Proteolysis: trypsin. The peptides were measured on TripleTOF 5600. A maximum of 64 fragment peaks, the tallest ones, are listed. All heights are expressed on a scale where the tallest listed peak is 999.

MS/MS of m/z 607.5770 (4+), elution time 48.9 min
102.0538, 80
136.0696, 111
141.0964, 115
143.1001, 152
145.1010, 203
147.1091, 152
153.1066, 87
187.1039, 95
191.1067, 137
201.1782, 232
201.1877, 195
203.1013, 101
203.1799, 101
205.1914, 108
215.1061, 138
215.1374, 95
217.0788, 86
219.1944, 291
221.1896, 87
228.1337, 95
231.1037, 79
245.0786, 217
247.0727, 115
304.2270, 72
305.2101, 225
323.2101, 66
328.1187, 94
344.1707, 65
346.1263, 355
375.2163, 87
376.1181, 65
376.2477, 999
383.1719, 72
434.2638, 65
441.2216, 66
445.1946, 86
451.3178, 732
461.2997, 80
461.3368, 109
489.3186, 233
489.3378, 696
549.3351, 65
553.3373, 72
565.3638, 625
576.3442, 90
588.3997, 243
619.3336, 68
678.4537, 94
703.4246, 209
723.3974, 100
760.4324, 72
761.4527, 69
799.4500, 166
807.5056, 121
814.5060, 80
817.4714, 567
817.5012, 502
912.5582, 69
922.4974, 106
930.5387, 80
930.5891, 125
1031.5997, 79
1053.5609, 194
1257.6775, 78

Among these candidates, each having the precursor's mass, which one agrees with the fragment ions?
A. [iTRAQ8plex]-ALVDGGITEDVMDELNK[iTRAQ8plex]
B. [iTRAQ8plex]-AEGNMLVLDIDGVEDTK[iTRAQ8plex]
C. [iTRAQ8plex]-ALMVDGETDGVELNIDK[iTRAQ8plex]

Select A ([iTRAQ8plex]-ALVDGGITEDVMDELNK[iTRAQ8plex]).

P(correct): 0.99
Matched peaks:
451.3178	y1
565.3638	y2
678.4537	y3
922.4974	y5
1053.5609	y6
376.2477	b1
489.3378	b2
588.3997	b3
703.4246	b4
817.4714	b6
930.5387	b7
1031.5997	b8
799.4500	b6-H2O
912.5582	b7-H2O
1257.6775	b10-H2O
461.3368	a2
215.1374	int(IT)
228.1337	int(LN)
245.0786	int(ED)
247.0727	int(MD)
346.1263	int(TED)
376.1181	int(MDE)
445.1946	int(TEDV)
102.0538	immonium E
305.2101	cleaved tag